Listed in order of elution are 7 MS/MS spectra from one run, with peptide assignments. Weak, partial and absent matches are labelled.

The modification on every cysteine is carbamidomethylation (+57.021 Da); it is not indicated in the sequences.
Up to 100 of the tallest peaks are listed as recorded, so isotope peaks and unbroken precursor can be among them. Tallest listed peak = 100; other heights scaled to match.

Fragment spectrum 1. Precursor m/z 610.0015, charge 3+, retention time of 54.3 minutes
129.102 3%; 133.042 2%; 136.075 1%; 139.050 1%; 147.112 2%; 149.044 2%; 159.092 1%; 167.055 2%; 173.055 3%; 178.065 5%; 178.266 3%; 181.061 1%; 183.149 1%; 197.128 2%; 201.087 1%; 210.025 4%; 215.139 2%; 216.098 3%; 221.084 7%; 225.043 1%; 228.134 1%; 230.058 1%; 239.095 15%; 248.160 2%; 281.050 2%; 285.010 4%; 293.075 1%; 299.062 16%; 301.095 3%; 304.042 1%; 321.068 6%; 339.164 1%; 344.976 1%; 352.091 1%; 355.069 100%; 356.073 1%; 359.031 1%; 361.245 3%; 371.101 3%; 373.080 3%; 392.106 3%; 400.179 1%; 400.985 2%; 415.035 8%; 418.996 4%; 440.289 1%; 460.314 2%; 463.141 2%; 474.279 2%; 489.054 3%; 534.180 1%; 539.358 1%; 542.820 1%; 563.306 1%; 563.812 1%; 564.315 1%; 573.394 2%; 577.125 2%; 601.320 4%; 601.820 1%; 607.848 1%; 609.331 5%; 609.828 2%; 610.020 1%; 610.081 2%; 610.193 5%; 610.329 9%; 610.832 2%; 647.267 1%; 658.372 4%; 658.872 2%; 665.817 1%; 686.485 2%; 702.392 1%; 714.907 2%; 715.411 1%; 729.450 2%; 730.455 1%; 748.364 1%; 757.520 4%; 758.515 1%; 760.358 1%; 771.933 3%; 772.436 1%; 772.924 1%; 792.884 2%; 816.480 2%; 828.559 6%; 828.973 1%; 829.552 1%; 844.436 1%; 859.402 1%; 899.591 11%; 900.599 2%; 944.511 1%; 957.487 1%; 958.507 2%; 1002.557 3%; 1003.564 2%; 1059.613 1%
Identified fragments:
147.112 y_1 +K
474.279 y_5
702.392 y_7 +EV
944.511 y_9 +EI
607.848 y_12^2 +AAK
658.372 y_13^2 +T
714.907 y_14^2 +I
771.933 y_15^2 +N
173.055 b_1 +(+43.01)-E
400.179 b_3 +LN
563.812 b_10^2
129.102 y_1-H2O
564.315 b_10^2+i
658.872 y_13^2+i
715.411 y_14^2+i
772.436 y_15^2+i
Peptide call: (+43.01)-ELNITAAKEIEVGGGRK 0.40
Precursor neutral mass: 1826.983 Da

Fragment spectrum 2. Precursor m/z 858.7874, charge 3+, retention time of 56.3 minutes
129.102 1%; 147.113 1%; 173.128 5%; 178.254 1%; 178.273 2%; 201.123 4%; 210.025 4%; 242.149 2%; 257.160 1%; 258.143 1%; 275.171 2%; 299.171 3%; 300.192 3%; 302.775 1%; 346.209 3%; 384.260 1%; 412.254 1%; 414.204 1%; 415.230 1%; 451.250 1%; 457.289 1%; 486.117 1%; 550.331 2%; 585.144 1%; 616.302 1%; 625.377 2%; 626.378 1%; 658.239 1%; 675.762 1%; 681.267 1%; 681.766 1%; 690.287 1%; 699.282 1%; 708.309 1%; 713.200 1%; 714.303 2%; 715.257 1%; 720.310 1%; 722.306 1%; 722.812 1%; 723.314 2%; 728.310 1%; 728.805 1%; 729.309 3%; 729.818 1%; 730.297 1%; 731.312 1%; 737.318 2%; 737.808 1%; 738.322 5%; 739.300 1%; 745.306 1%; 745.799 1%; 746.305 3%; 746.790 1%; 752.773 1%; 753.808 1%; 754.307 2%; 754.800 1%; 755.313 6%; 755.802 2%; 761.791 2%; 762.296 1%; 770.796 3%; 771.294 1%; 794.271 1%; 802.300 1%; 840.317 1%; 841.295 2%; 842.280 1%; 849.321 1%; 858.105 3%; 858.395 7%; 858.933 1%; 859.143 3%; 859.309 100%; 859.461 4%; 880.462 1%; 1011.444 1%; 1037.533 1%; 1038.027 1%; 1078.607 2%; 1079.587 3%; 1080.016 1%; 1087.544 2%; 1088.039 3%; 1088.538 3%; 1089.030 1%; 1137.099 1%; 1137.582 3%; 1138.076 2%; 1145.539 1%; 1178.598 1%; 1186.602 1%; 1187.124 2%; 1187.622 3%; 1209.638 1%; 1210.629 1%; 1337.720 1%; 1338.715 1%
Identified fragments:
147.113 y_1 +K
457.289 y_4 +PGR
625.377 y_6 +PA
1078.607 y_10
1209.638 y_11 +M
1337.720 y_12 +K
1087.544 y_19^2
1137.099 y_20^2 +V
1186.602 y_21^2 +V
201.123 b_2 +SI
300.192 b_3 +V
129.102 y_1-H2O
173.128 a_2
626.378 y_6+i
1088.039 y_19^2+i
1088.538 y_19^2+2i
1089.030 y_19^2+3i
1338.715 y_12+i
Peptide call: SIVVTNYEESIKMPINEPAPGRK as its M+2 isotope 0.70; or SIVVTN(+0.98)YEESIKMPINEPAPGRK as its M+1 isotope 0.15
From protein: 4-hydroxyphenylpyruvate dioxygenase (Hpd, P49429)
Precursor neutral mass: 2573.340 Da (M+2 peak)

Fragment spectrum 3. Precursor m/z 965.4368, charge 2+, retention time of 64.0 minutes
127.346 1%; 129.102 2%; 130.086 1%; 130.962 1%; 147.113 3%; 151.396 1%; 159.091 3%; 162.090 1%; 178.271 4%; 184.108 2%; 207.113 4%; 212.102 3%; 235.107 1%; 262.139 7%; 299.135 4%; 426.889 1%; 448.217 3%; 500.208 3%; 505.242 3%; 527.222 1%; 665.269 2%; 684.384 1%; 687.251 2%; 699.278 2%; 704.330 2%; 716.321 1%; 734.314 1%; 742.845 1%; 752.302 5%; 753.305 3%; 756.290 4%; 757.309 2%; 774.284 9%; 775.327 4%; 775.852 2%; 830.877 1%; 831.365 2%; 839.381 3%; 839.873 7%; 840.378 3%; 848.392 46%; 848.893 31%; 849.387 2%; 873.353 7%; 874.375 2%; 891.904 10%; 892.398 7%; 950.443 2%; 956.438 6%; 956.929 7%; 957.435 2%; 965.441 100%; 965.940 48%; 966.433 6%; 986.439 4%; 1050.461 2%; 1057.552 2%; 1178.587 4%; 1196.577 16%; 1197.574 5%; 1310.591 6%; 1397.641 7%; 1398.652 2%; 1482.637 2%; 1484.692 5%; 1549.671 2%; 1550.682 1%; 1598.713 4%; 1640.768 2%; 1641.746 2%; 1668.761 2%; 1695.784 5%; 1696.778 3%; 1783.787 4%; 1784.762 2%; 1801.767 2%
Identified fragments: no ion series assigned
Peptide call: not identified
Precursor neutral mass: 1928.859 Da

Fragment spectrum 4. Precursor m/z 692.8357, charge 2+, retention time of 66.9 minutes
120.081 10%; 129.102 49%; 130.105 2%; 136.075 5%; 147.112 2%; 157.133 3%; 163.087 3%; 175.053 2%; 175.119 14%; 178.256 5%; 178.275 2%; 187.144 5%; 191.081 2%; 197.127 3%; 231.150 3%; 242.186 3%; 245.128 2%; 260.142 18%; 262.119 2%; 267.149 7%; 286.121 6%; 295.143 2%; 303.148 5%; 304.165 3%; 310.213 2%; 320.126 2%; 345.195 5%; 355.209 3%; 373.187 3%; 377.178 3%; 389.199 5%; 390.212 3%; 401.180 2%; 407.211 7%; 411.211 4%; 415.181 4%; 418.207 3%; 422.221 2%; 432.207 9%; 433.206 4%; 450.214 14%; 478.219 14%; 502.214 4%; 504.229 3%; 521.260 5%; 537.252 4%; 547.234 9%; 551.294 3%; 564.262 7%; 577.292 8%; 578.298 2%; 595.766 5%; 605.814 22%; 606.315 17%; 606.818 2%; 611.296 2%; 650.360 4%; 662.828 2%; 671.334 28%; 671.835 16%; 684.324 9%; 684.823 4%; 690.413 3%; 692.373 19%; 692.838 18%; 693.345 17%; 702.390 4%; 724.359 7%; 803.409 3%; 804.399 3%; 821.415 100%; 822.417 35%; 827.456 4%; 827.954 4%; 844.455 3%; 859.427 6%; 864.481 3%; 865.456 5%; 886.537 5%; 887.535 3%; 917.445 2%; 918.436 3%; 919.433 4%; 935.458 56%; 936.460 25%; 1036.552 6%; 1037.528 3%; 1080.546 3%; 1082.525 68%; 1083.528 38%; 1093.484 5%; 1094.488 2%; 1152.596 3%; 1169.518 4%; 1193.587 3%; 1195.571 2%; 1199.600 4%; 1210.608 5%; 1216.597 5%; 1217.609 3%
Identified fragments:
175.119 y_1 +R
377.178 y_3 +SD
478.219 y_4 +T
577.292 y_5 +V
724.359 y_6 +F
821.415 y_7 +P
411.211 y_7^2
935.458 y_8 +N
1082.525 y_9 +F
1210.608 y_10 +K
605.814 y_10^2
175.053 b_1 +(+43.01)-M
303.148 b_2 +K
450.214 b_3 +F
564.262 b_4 +N
803.409 y_7-H2O
917.445 y_8-H2O
918.436 y_8-NH3
1193.587 y_10-NH3
286.121 b_2-NH3
432.207 b_3-H2O
547.234 b_4-NH3
422.221 a_3
684.324 precursor-NH3^2
692.838 precursor^2
245.128 internal PF
262.119 internal FN
390.212 internal KFN
120.081 immonium F
578.298 y_5+i
606.315 y_10^2+i
606.818 y_10^2+2i
684.823 precursor-NH3^2+i
693.345 precursor^2+i
822.417 y_7+i
919.433 y_8-NH3+i
936.460 y_8+i
1083.528 y_9+i
Peptide call: (+43.01)-MKFNPFVTSDR 0.90
Molecular formula: C61H93N17O18S
Cleavages seen: 9 of 10
From protein: Large ribosomal subunit protein uL24 (Rpl26, P61255)
Precursor neutral mass: 1383.657 Da

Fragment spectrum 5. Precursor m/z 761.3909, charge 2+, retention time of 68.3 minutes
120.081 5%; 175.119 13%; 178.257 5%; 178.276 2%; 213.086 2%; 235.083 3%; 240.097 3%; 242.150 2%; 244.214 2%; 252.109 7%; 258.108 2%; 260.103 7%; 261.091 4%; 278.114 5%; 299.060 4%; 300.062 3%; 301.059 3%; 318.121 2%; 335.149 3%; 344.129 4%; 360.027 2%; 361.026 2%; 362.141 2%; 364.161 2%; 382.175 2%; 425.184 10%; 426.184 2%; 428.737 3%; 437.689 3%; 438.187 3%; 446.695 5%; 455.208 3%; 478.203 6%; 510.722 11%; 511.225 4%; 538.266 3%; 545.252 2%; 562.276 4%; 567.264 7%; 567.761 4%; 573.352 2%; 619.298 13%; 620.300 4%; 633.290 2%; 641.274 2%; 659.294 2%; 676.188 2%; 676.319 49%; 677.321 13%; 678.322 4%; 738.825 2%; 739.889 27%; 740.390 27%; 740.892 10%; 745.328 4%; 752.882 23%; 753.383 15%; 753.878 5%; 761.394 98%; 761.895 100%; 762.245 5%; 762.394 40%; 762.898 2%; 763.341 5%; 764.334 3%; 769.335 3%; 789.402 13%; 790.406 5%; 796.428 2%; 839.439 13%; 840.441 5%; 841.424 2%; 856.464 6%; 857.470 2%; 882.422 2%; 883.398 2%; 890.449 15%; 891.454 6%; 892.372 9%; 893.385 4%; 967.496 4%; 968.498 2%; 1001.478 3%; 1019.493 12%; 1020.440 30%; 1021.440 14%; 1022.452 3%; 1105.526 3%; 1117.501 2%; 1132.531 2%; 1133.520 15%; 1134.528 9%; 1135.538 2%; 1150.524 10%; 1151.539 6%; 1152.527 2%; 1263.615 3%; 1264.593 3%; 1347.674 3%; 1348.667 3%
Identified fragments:
175.119 y_1 +R
573.352 y_4 +RLE
856.464 y_7 +PGE
428.737 y_7^2
278.114 b_2 +(+43.01)-SF
425.184 b_3 +F
538.266 b_4 +L
1347.674 b_11
839.439 y_7-NH3
967.496 y_8-NH3
260.103 b_2-H2O
752.882 precursor-NH3^2
761.394 precursor^2
120.081 immonium F
426.184 b_3+i
753.383 precursor-NH3^2+i
753.878 precursor-NH3^2+2i
761.895 precursor^2+i
762.394 precursor^2+2i
762.898 precursor^2+3i
840.441 y_7-NH3+i
857.470 y_7+i
968.498 y_8-NH3+i
1348.667 b_11+i
Peptide call: (+43.01)-SFFLQPGERLER 0.90
Molecular formula: C68H104N20O20
Cleavages seen: 6 of 11
From protein: Major vault protein (Mvp, Q9EQK5)
Precursor neutral mass: 1520.767 Da

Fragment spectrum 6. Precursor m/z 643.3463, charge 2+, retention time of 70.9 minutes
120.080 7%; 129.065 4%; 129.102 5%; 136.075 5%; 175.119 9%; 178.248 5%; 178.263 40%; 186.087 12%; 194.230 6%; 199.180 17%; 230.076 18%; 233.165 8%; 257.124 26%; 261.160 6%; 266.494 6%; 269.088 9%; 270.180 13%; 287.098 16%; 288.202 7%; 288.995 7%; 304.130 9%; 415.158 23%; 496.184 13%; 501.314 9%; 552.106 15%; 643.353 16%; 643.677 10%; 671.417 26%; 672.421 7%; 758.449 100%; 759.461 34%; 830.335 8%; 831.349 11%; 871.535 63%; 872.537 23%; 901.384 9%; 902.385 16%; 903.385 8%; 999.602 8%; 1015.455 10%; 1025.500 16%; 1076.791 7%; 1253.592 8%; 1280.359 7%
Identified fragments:
175.119 y_1 +R
288.202 y_2 +L
501.314 y_4 +NV
671.417 y_6 +GL
758.449 y_7 +S
871.535 y_8 +I
999.602 y_9 +Q
230.076 b_2 +(+43.01)-DA
287.098 b_3 +G
415.158 b_4 +Q
269.088 b_3-H2O
129.065 internal AG
186.087 internal GQ
257.124 internal AGQ
672.421 y_6+i
872.537 y_8+i
Peptide call: (+43.01)-DAGQISGLNVLR 0.85
Molecular formula: C53H92N18O19
Cleavages seen: 8 of 11
From protein: Stress-70 protein, mitochondrial (Hspa9, P38647)
Precursor neutral mass: 1284.678 Da

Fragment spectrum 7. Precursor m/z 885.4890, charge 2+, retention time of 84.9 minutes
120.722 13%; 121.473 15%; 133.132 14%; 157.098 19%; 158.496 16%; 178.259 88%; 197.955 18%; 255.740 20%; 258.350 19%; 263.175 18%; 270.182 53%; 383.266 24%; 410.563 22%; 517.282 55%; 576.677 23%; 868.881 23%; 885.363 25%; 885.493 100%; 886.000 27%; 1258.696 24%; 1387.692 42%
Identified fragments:
517.282 y_4
1258.696 y_11
157.098 b_1 +(+43.01)-L
270.182 b_2 +L
383.266 b_3 +L
885.493 precursor^2
886.000 precursor^2+i
Peptide call: (+43.01)-LLLEGVENKLTPCLK 0.40
Precursor neutral mass: 1768.963 Da

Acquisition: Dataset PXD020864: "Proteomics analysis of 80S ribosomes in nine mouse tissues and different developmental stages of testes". The sample is from Mus musculus. Experimental condition: material: liver; time: adult; extract: 80S ribosome (monosome) proteins. Enzyme used for proteolysis: trypsin. The mass spectrometer used was Orbitrap Fusion Lumos, with HCD as the fragmentation method.